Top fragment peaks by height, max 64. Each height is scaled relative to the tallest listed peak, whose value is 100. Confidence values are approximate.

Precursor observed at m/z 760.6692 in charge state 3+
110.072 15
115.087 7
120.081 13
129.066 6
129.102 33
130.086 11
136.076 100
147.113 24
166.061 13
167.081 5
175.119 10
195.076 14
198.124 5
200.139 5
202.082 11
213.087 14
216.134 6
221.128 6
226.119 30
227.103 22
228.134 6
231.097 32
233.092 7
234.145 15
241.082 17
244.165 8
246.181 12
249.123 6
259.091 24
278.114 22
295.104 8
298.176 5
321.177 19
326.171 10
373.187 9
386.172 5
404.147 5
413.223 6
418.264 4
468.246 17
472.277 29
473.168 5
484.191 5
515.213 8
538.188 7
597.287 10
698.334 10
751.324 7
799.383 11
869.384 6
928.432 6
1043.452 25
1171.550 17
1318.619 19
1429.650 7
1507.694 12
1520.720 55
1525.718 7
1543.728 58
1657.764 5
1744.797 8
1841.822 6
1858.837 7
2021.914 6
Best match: EEYNSNPQFKDETTEFSSK 99%
Formula: C98H142N24O39 | Theoretical neutral mass: 2278.9866 Da | Precursor error: -0.4 ppm | Share of listed intensity explained: 64% | From protein: SFRICE_008020 (LOC118269726, A0A2H1VTQ6) | Residues: 331-349 | Residues the ladder does not order: P7-Q8
Peak annotations:
136.076 Imm-Y
1543.728 y13
129.102 y1-H2O
231.097 a2
226.119 internal PQ
1043.452 y9
147.113 y1
259.091 b2
278.114 internal YN
1318.619 y11
321.177 y3
241.082 b2-H2O
1171.550 y10
468.246 y4
234.145 y2
120.081 Imm-F
202.082 internal NS
799.383 y7
130.086 y1-NH3
698.334 y6
597.287 y5
373.187 internal PQF
1744.797 y15
1429.650 y12-NH3
1525.718 y13-H2O
1858.837 y16
928.432 y8
2021.914 y17
1841.822 y16-NH3
216.134 y2-H2O
198.124 internal PQ-CO
404.147 b3-H2O
1657.764 y14

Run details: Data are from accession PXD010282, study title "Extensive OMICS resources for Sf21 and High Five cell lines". Species in the dataset: Spodoptera frugiperda and Trichoplusia ni. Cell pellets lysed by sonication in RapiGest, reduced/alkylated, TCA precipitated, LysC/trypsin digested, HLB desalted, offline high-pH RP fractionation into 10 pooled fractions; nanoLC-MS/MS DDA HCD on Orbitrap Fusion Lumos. Conditions of this sample: strain: Sf21; material: cells; extract: tryptic peptides, high pH reversed-phase prefractionated; method: MaxQuant Andromeda peak list, HCD FTMS. Digestion: trypsin. Where isotope peaks gave a fragment's charge, it was converted to its singly charged m/z.